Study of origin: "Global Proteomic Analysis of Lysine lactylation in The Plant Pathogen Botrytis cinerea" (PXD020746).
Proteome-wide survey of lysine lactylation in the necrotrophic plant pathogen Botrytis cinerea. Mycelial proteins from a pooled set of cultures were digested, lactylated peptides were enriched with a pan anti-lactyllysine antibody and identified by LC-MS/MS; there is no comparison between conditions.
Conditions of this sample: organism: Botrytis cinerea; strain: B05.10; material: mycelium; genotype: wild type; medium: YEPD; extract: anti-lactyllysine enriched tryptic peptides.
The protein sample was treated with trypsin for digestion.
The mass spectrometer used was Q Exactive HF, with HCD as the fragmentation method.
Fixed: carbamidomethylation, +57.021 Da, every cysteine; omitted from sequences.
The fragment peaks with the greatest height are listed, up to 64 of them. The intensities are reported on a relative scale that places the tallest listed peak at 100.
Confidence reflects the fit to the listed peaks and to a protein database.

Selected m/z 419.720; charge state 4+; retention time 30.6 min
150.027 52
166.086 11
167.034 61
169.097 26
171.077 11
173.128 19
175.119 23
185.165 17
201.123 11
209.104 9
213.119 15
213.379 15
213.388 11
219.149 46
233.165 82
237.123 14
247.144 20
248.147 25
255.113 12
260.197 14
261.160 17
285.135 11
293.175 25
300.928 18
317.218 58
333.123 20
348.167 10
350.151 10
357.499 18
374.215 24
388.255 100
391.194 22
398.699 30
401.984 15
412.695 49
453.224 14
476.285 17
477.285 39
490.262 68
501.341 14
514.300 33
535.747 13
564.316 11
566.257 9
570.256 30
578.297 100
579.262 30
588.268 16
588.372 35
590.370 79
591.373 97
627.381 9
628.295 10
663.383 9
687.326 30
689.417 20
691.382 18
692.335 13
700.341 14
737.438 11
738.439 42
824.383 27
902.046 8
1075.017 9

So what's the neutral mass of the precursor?
1674.851 Da; that is (m/z − 1.00728) times 4.

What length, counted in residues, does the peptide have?
15 amino acid residues.

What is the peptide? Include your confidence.
  PAFHYAHYTSIAGIK	0.99

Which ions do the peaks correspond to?
m/z 260.20: y2
m/z 317.22: y3
m/z 388.26: y4
m/z 501.34: y5
m/z 588.37: y6
m/z 689.42: y7
m/z 169.10: b2
m/z 453.22: b4
m/z 687.33: b6
m/z 824.38: b7
m/z 412.70: b7 2+
m/z 588.27: b10 2+
m/z 535.75: b9-H2O 2+
m/z 579.26: b10-H2O 2+

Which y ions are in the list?
y2, y3, y4, y5, y6 and y7.

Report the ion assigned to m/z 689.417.
m/z 689.417 is assigned as y7, that is, the last 7 residues (TSIAGIK), charge 1+.